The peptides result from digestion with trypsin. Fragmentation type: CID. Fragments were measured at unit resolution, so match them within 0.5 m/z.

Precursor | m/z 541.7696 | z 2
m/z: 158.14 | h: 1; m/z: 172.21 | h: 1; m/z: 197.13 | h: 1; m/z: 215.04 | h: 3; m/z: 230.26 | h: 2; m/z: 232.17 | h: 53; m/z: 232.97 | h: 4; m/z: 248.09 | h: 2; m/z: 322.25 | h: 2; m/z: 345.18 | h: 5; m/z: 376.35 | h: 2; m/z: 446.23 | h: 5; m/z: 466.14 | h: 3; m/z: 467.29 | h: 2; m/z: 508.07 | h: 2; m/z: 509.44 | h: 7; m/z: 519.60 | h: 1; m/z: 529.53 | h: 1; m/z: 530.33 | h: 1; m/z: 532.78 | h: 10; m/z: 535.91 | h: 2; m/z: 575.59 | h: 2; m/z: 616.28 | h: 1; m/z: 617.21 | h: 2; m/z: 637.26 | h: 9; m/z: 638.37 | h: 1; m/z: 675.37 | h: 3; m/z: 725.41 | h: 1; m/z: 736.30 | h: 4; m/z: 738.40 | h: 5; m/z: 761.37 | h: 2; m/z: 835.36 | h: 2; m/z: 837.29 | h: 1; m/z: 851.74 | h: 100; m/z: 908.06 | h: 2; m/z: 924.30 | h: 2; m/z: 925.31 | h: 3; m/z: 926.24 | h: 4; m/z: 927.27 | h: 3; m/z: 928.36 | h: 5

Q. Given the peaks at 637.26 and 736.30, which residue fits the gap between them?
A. Measured gap 99.04 versus residue mass 99.07: a match to valine (V).

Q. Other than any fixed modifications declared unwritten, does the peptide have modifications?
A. Yes. To be listed: a TMT 6/10/11-plex tag on the N-terminus.

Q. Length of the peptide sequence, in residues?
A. It contains 7 residues.

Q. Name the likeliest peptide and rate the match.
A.
* [TMT6plex]-DYEVDGR (near certain, 99%)

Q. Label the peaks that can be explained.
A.
mz,ion
232.17,y2
345.18,b1
446.23,y4
532.78,p-H2O++
637.26,b3
638.37,b3 isotope
736.30,b4
738.40,y6

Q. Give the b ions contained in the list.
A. b1, b3 and b4.

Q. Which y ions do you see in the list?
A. y2, y4 and y6.

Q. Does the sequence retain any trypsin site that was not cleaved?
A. There are none.